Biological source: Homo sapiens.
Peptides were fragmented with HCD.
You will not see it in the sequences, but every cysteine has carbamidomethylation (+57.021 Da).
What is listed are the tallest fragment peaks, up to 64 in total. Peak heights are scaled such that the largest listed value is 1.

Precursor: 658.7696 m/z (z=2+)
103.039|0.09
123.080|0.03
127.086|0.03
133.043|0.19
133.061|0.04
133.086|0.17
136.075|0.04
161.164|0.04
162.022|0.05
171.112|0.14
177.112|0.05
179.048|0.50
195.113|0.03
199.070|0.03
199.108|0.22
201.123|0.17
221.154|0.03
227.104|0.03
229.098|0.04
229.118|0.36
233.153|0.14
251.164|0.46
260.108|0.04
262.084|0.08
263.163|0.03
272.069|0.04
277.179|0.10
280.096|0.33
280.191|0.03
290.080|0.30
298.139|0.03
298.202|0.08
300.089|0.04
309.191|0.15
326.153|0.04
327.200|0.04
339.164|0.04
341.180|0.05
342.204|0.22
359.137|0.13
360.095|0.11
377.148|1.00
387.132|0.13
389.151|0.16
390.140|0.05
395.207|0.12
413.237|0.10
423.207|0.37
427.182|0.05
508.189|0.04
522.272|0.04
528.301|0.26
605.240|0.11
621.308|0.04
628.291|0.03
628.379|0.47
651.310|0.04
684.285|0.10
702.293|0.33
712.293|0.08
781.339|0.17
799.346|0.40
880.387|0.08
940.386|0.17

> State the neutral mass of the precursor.
1315.525 Da, found by subtracting 1.00728 from the m/z and multiplying the difference by 2.

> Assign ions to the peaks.
ion	m/z
y3	377.148
y1	179.048
y7	799.346
int. PPPM	423.207
b2	229.118
y6	702.293
y2	280.096
int. EC	290.080
int. PT	199.108
immonium C(cam)	133.043
b8	940.386
a2	201.123
y7-H2O	781.339
b3	389.151
int. PT-CO	171.112
int. CEP	387.132
y3-H2O	359.137
y5	605.240
y6-H2O	684.285
y2-H2O	262.084
b6	712.293
int. EC-H2O	272.069
int. PPPMPT	621.308
int. PPM	326.153
y4	508.189
int. PM	229.098
int. PP	195.113
int. EP	227.104

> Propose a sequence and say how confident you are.
VECEPPPMPTC
Estimated confidence: high, 99%